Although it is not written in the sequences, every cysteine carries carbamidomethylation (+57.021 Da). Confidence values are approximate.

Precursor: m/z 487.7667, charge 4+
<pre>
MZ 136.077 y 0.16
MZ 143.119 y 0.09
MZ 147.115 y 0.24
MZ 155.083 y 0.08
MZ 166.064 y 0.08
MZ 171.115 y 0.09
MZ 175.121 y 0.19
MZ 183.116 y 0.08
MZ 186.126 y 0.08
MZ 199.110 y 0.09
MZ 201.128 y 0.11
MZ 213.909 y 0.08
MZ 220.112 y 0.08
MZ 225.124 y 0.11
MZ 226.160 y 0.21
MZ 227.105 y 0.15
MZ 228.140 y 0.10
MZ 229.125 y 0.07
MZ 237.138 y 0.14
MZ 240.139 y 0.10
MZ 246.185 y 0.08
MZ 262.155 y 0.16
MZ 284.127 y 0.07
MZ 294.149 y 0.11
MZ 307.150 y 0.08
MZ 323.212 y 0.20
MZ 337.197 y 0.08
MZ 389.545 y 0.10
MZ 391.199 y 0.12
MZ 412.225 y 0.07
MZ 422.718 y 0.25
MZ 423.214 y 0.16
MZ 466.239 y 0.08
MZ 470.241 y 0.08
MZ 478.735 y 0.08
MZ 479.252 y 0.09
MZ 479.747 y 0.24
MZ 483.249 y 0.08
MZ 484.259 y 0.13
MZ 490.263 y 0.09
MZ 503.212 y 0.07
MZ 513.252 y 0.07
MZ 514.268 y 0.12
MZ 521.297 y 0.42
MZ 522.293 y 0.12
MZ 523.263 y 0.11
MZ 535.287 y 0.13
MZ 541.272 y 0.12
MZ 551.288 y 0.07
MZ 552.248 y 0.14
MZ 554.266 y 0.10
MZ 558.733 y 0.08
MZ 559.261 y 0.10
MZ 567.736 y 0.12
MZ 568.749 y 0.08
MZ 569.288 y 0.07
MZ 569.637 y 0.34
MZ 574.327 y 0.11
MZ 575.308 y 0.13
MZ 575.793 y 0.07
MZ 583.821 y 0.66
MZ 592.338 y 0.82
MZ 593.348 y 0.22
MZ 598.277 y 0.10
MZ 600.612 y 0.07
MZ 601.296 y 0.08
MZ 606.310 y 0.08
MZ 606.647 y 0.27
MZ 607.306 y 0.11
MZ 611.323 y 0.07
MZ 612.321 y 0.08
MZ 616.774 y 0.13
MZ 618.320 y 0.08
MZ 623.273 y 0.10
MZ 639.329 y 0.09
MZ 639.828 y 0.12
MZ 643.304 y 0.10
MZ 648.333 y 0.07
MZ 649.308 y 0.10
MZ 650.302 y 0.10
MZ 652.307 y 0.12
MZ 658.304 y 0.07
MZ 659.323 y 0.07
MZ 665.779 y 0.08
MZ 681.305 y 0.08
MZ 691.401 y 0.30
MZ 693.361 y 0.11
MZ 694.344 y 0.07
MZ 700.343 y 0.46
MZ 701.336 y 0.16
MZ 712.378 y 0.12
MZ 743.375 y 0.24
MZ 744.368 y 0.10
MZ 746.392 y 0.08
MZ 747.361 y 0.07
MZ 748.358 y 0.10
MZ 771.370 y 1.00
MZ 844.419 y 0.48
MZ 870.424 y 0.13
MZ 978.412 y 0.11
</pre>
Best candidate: LQGPEKEPPKPEQVESR [99%]
Molecular formula: C84H138N24O29; Calculated mass: 1947.0062 Da; Precursor error: +16.2 ppm; Explained intensity: 32%; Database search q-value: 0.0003; Species: Homo sapiens; Order not shown by the fragments: G3-E5, P9-K10
Fragment annotation: 175.121 -> y1; 225.124 -> b2-NH3; 262.155 -> y2; 284.127 -> GPE internal; 389.545 -> y10^3+; 391.199 -> y3; 422.718 -> y7^2+; 479.747 -> b9-H2O^2+; 483.249 -> precursor-H2O^4+; 490.263 -> y4; 535.287 -> y9^2+; 569.637 -> y15^3+; 575.308 -> y10-NH3^2+; 583.821 -> y10^2+; 592.338 -> b11-H2O^2+; 601.296 -> y5-NH3; 612.321 -> y16^3+; 618.320 -> y5; 639.329 -> y11-H2O^2+; 639.828 -> y11-NH3^2+; 648.333 -> y11^2+; 712.378 -> y12^2+; 747.361 -> y6; 844.419 -> y7

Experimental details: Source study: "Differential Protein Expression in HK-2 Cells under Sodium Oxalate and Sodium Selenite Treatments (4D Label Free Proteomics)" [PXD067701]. The sample was obtained from Homo sapiens. Recorded for this sample: strain: HK-2; material: cells. Digested with trypsin. Measured on Q Exactive (HCD).